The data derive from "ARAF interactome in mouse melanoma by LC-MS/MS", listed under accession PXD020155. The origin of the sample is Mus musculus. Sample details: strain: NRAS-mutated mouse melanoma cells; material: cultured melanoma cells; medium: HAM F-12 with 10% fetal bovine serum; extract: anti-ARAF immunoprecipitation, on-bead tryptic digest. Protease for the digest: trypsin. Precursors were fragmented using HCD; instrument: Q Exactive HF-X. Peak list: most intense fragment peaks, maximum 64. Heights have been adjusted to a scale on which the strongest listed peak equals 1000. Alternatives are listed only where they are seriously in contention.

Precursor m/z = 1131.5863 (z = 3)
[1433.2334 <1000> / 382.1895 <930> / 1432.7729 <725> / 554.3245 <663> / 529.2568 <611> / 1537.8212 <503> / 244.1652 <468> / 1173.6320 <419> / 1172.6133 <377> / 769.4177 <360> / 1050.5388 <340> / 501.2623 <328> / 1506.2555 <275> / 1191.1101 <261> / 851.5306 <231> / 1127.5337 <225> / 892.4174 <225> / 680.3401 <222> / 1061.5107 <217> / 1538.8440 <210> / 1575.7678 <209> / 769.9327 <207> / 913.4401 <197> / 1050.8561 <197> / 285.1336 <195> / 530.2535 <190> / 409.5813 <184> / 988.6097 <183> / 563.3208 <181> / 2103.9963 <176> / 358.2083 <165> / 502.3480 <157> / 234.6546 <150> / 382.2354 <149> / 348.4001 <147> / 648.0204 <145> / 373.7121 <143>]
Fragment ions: 244.1652 -> y2, 358.2083 -> y3, 554.3245 -> y5, 851.5306 -> y8, 988.6097 -> y9, 563.3208 -> y10++, 1537.8212 -> y14, 769.4177 -> y14++, 1191.1101 -> y22++, 1432.7729 -> y26++, 1506.2555 -> y27++, 382.1895 -> b3, 529.2568 -> b4, 913.4401 -> b7, 1127.5337 -> b9, 501.2623 -> a4, 285.1336 -> HF internal
Best candidate: IMHFPTWVDLKGEDSVPDTVHHVVVPVNPK (high)
Theoretical neutral mass: 3391.7387 Da
Precursor mass error: -0.5 ppm
Intensity explained: 56%
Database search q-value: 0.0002
Protein match: ATP-dependent RNA helicase DDX1 (Ddx1, Q91VR5)
Observed mass: 3391.737 Da